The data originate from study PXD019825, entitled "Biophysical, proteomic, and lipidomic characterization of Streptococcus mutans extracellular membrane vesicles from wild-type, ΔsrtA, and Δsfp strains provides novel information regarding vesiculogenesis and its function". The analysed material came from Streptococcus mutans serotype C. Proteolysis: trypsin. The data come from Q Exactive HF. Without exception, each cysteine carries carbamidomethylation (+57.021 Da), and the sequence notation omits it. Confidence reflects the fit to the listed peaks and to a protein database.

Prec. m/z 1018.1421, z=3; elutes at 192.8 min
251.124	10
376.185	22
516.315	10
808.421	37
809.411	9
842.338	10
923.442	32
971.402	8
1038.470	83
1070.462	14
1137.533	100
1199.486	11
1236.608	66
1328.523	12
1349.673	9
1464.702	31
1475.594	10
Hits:
1. MFGYNTQEVEEFLDIVVDDYEELVR, probability 99%
PTMs: none
Molecular formula: C137H202N30O47S
Calculated mass: 3051.4059 Da
Precursor mass error: -0.5 ppm
Matched intensity: 98%
Cleavages seen: 14 of 24
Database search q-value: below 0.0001
Protein match: DivIVA domain-containing protein (IGS65_005155, A0AAX1K0I7)
Protein positions: 17-41
Taxon: Streptococcus mutans
Residues whose order the peaks leave open: M1-Q7, Y20-E21, E22-R25
Ions assigned: y9 at 1137.533; y8 at 1038.470; y10 at 1236.608; y6 at 808.421; y7 at 923.442; y12 at 1464.702; internal FLD at 376.185; b9 at 1070.462; b11 at 1328.523; b10 at 1199.486; b12 at 1475.594; b7 at 842.338; y4 at 516.315; a2 at 251.124; y11 at 1349.673; b8 at 971.402